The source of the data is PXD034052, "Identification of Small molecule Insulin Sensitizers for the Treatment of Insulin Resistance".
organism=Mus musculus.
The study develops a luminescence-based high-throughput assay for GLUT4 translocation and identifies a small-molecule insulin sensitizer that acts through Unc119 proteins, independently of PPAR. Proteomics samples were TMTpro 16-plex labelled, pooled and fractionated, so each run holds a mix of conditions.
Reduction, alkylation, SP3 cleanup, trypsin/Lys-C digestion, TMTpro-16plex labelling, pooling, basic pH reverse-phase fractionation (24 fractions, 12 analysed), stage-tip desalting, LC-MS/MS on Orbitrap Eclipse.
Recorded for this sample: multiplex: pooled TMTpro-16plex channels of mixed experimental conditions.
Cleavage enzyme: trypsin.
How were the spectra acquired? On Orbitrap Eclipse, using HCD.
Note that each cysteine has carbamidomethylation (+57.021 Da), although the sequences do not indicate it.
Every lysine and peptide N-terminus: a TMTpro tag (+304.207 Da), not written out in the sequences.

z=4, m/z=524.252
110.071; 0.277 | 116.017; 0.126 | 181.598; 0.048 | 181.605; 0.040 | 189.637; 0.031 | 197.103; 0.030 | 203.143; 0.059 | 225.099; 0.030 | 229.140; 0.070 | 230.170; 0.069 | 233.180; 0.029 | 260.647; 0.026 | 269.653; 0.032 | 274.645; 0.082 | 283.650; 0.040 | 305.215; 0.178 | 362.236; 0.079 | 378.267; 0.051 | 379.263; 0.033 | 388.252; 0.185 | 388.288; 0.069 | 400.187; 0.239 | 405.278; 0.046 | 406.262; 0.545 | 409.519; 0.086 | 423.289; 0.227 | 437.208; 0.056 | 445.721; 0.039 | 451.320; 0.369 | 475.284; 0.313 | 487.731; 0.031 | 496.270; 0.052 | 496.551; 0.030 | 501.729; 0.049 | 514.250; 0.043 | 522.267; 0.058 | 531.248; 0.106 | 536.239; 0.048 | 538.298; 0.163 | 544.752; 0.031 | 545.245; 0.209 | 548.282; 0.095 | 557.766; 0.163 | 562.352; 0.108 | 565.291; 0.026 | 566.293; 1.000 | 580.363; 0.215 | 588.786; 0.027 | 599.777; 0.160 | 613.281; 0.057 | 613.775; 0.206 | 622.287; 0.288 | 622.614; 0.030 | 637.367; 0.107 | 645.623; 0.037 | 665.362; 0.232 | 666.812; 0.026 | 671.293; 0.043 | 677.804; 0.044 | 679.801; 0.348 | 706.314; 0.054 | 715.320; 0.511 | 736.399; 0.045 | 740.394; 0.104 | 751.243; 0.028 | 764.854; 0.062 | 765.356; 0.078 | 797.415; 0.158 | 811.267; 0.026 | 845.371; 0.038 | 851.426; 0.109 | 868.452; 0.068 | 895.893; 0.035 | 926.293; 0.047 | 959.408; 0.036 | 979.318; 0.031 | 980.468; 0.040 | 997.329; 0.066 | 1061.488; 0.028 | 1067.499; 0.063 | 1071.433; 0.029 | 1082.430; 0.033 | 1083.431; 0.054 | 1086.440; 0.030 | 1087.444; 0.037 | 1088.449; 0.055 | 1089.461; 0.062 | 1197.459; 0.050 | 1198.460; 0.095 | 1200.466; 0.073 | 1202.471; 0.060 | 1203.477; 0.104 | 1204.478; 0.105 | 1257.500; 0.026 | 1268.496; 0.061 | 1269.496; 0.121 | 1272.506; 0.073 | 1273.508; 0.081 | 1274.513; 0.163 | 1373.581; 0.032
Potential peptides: no confident match
Measured neutral mass: 2092.979 Da